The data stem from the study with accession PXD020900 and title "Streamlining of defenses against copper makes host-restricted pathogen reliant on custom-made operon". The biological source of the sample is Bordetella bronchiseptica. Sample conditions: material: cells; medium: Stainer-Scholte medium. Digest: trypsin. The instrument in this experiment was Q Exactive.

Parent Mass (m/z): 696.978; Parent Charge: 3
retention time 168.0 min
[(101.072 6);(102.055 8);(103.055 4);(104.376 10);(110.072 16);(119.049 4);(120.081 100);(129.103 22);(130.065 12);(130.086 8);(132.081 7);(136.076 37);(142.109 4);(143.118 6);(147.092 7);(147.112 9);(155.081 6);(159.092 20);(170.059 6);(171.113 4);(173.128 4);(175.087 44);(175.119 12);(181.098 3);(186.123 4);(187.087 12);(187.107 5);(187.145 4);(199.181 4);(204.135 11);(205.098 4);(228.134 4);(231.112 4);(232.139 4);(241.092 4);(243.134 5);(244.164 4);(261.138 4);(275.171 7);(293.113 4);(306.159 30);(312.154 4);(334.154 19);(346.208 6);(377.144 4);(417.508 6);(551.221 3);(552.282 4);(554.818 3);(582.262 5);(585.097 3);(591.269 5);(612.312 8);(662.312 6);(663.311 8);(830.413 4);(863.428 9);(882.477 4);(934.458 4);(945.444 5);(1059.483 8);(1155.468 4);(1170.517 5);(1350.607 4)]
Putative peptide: FWFGNSYQNDAFHEAAGK
Conf.: 98%
Could also be: -
PTMs: none | Chemical formula: C97H125N25O28 | Theoretical neutral mass: 2087.9126 Da | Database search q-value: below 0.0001 | Species: Bordetella bronchiseptica | Measured neutral mass: 2087.912 Da | Stretches of unproven order: F1-W2, F3-S6, Y7-Q8, A11-F12, H13-E14
Fragment matches:
101.07,Imm-Q
102.06,Imm-E
110.07,Imm-H
120.08,Imm-F
129.10,y(1)-H2O
130.09,y(1)-NH3
136.08,Imm-Y
147.11,y(1)
159.09,Imm-W
186.12,y(2)-H2O
187.11,y(2)-NH3
204.14,y(2)
205.10,int FG
275.17,y(3)
306.16,a(2)
334.15,b(2)
346.21,y(4)
612.31,y(6)
830.41,y(8)
945.44,y(9)
1059.48,y(10)
1170.52,y(11)-NH3
1350.61,y(12)